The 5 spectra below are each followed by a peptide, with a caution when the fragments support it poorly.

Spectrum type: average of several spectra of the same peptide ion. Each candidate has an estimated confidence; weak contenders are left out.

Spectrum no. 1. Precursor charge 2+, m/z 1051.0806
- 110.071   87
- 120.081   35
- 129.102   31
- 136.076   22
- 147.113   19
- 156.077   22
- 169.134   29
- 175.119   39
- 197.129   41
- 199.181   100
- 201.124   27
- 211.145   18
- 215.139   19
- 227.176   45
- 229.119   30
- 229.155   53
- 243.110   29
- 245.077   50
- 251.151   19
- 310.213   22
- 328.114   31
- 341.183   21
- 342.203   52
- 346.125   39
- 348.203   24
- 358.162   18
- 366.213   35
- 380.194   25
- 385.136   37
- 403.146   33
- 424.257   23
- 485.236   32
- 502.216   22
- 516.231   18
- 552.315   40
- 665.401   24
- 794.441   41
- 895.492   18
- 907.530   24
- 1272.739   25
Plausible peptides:
* LIDETGVTPVINQIELHPL [90%]
Peak identities:
- 110.071   87 (H immonium)
- 120.081   35 (?)
- 129.102   31 (?)
- 136.076   22 (?)
- 147.113   19 (?)
- 156.077   22 (?)
- 169.134   29 (?)
- 175.119   39 (?)
- 197.129   41 (?)
- 199.181   100 (a2)
- 201.124   27 (?)
- 211.145   18 (y2-H2O)
- 215.139   19 (?)
- 227.176   45 (b2)
- 229.119   30 (?)
- 229.155   53 (y2)
- 243.110   29 (?)
- 245.077   50 (?)
- 251.151   19 (?)
- 310.213   22 (internal PVI)
- 328.114   31 (internal DET-H2O)
- 341.183   21 (?)
- 342.203   52 (b3)
- 346.125   39 (internal DET)
- 348.203   24 (y3-H2O)
- 358.162   18 (internal IDE)
- 366.213   35 (y3)
- 380.194   25 (internal ELH)
- 385.136   37 (?)
- 403.146   33 (internal DETG)
- 424.257   23 (internal PVIN)
- 485.236   32 (internal NQIE)
- 502.216   22 (?)
- 516.231   18 (?)
- 552.315   40 (internal PVINQ)
- 665.401   24 (internal PVINQI)
- 794.441   41 (?)
- 895.492   18 (?)
- 907.530   24 (?)
- 1272.739   25 (y11)

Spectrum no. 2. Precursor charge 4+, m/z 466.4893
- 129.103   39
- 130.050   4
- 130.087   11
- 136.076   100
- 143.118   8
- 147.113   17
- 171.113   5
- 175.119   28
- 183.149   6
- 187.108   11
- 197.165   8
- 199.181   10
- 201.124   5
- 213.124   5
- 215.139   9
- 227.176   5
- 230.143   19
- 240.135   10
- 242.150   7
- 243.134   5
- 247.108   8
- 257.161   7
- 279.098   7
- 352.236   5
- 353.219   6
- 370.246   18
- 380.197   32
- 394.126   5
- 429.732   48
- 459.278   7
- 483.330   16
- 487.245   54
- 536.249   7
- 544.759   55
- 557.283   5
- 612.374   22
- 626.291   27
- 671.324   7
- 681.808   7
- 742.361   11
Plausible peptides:
* KQLLEYDDVANDQRR [99%]
Peak identities:
- 129.103   39 (?)
- 130.050   4 (?)
- 130.087   11 (?)
- 136.076   100 (Y immonium)
- 143.118   8 (internal VA-CO)
- 147.113   17 (?)
- 171.113   5 (internal VA)
- 175.119   28 (y1)
- 183.149   6 (?)
- 187.108   11 (?)
- 197.165   8 (?)
- 199.181   10 (internal LL-CO)
- 201.124   5 (?)
- 213.124   5 (?)
- 215.139   9 (internal LE-CO)
- 227.176   5 (internal LL)
- 230.143   19 (y3^2)
- 240.135   10 (b2-NH3)
- 242.150   7 (internal QL)
- 243.134   5 (internal LE)
- 247.108   8 (?)
- 257.161   7 (b2)
- 279.098   7 (internal YD)
- 352.236   5 (b3-H2O)
- 353.219   6 (b3-NH3)
- 370.246   18 (b3)
- 380.197   32 (y6^2)
- 394.126   5 (internal YDD)
- 429.732   48 (y7^2)
- 459.278   7 (y3)
- 483.330   16 (b4)
- 487.245   54 (y8^2)
- 536.249   7 (?)
- 544.759   55 (y9^2)
- 557.283   5 (y4-NH3)
- 612.374   22 (b5)
- 626.291   27 (y10^2)
- 671.324   7 (y5-NH3)
- 681.808   7 (y11-H2O^2)
- 742.361   11 (y6-NH3)

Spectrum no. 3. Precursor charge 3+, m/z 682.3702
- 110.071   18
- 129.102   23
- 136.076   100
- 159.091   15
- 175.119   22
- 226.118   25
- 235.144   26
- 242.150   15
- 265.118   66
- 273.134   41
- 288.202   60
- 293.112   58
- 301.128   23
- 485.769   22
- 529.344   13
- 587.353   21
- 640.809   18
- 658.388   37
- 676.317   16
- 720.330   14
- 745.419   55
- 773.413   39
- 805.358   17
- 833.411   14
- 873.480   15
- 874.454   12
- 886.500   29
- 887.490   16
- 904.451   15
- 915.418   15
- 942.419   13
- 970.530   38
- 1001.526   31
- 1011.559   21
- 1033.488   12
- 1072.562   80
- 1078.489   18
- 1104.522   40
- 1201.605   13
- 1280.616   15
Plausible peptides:
* KPLDVVLPQLHEAMGGQGR [90%]
Peak identities:
- 110.071   18 (H immonium)
- 129.102   23 (?)
- 136.076   100 (?)
- 159.091   15 (?)
- 175.119   22 (y1)
- 226.118   25 (?)
- 235.144   26 (?)
- 242.150   15 (?)
- 265.118   66 (?)
- 273.134   41 (?)
- 288.202   60 (?)
- 293.112   58 (?)
- 301.128   23 (?)
- 485.769   22 (?)
- 529.344   13 (?)
- 587.353   21 (?)
- 640.809   18 (y12^2)
- 658.388   37 (?)
- 676.317   16 (y7)
- 720.330   14 (?)
- 745.419   55 (?)
- 773.413   39 (?)
- 805.358   17 (y8)
- 833.411   14 (?)
- 873.480   15 (?)
- 874.454   12 (?)
- 886.500   29 (?)
- 887.490   16 (?)
- 904.451   15 (?)
- 915.418   15 (?)
- 942.419   13 (y9)
- 970.530   38 (?)
- 1001.526   31 (?)
- 1011.559   21 (?)
- 1033.488   12 (?)
- 1072.562   80 (?)
- 1078.489   18 (?)
- 1104.522   40 (?)
- 1201.605   13 (?)
- 1280.616   15 (y12)

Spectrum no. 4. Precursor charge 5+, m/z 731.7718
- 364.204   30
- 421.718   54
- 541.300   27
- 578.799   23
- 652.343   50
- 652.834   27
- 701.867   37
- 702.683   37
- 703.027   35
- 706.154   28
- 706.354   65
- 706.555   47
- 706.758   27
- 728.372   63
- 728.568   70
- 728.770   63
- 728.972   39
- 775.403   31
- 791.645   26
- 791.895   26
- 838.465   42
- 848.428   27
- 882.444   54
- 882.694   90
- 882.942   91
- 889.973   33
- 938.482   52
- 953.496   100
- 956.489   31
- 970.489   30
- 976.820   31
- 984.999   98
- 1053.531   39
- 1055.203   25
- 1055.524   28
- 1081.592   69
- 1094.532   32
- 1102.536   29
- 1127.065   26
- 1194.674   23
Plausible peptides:
* KHNLPHN(deam)SLNFVFHGGSGSTAQEIKDSVSYGVVK [45%]
* KHN(deam)LPHNSLNFVFHGGSGSTAQEIKDSVSYGVVK [25%]
* KHNLPHNSLN(deam)FVFHGGSGSTAQEIKDSVSYGVVK [15%]
The site of the modification is ambiguous.
Peak identities under the best match:
- 364.204   30 (b6^2)
- 421.718   54 (b7^2)
- 541.300   27 (y10^2)
- 578.799   23 (b10^2)
- 652.343   50 (?)
- 652.834   27 (?)
- 701.867   37 (b12^2)
- 702.683   37 (y21^3)
- 703.027   35 (y21^3 13C)
- 706.154   28 (y33^5)
- 706.354   65 (y33^5 13C)
- 706.555   47 (y33^5 13C2)
- 706.758   27 (y33^5 13C3)
- 728.372   63 (parent-NH3^5)
- 728.568   70 (parent-NH3^5 13C)
- 728.770   63 (parent-NH3^5 13C2)
- 728.972   39 (parent-NH3^5 13C3)
- 775.403   31 (b13^2)
- 791.645   26 (?)
- 791.895   26 (?)
- 838.465   42 (y8)
- 848.428   27 (?)
- 882.444   54 (?)
- 882.694   90 (?)
- 882.942   91 (?)
- 889.973   33 (?)
- 938.482   52 (y27^3)
- 953.496   100 (y9)
- 956.489   31 (y19^2)
- 970.489   30 (?)
- 976.820   31 (y28^3)
- 984.999   98 (y20^2)
- 1053.531   39 (y21^2)
- 1055.203   25 (?)
- 1055.524   28 (?)
- 1081.592   69 (y10)
- 1094.532   32 (?)
- 1102.536   29 (b21^2)
- 1127.065   26 (y22^2)
- 1194.674   23 (y11)

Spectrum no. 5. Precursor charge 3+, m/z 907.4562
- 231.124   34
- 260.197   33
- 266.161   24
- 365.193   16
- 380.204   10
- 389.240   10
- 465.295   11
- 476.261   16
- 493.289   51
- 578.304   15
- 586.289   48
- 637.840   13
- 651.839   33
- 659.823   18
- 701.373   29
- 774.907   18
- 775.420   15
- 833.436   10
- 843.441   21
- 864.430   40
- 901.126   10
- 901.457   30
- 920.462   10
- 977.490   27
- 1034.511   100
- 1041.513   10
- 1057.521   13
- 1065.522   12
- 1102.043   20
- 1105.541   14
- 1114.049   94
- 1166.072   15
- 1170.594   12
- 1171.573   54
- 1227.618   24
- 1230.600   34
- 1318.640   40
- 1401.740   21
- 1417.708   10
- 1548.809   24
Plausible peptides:
* KHNLPHN(deam)SLNFVFHGGSGSTAQEIK [60%]
* KHNLPHNSLN(deam)FVFHGGSGSTAQEIK [30%]
* KHN(deam)LPHNSLNFVFHGGSGSTAQEIK [10%]
The site of the modification is ambiguous.
Peak identities under the best match:
- 231.124   34 (?)
- 260.197   33 (y2)
- 266.161   24 (b2)
- 365.193   16 (internal HNL)
- 380.204   10 (b3)
- 389.240   10 (y3)
- 465.295   11 (a4)
- 476.261   16 (b4-NH3)
- 493.289   51 (b4)
- 578.304   15 (?)
- 586.289   48 (y12^2)
- 637.840   13 (?)
- 651.839   33 (?)
- 659.823   18 (y13^2)
- 701.373   29 (?)
- 774.907   18 (?)
- 775.420   15 (?)
- 833.436   10 (y8)
- 843.441   21 (?)
- 864.430   40 (?)
- 901.126   10 (?)
- 901.457   30 (parent-H2O^3)
- 920.462   10 (y9)
- 977.490   27 (y10)
- 1034.511   100 (y11)
- 1041.513   10 (?)
- 1057.521   13 (?)
- 1065.522   12 (?)
- 1102.043   20 (?)
- 1105.541   14 (y21-H2O^2)
- 1114.049   94 (?)
- 1166.072   15 (?)
- 1170.594   12 (?)
- 1171.573   54 (y12)
- 1227.618   24 (?)
- 1230.600   34 (?)
- 1318.640   40 (y13)
- 1401.740   21 (?)
- 1417.708   10 (y14)
- 1548.809   24 (?)

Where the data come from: Species sampled: Escherichia coli. Frag. method: HCD.